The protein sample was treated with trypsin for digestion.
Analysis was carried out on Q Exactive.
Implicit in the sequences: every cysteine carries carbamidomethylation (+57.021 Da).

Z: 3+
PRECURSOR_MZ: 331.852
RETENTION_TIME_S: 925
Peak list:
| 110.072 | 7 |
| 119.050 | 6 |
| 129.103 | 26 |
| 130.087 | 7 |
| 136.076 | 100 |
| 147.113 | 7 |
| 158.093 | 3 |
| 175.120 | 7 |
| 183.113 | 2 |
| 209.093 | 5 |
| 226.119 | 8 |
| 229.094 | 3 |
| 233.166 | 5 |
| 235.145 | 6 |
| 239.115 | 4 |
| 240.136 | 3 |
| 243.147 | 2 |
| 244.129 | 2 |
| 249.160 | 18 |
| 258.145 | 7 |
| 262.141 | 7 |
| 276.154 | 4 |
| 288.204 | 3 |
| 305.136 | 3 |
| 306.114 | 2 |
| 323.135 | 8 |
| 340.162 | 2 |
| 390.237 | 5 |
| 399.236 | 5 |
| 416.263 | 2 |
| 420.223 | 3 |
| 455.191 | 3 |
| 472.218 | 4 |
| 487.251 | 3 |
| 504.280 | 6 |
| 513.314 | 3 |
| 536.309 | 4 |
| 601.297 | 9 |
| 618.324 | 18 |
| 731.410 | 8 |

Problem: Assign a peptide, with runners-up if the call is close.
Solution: VYLNNKDK
Probability correct: 99%

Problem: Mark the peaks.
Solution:
* 136.08 = imm. Y
* 129.10 = y1-H2O
* 618.32 = y5
* 601.30 = y5-NH3
* 731.41 = y6
* 147.11 = y1
* 130.09 = y1-NH3
* 262.14 = y2
* 235.15 = a2
* 504.28 = y4
* 390.24 = y3
* 472.22 = int. NNKD
* 229.09 = int. NN
* 487.25 = y4-NH3
* 243.15 = int. NK
* 244.13 = y2-H2O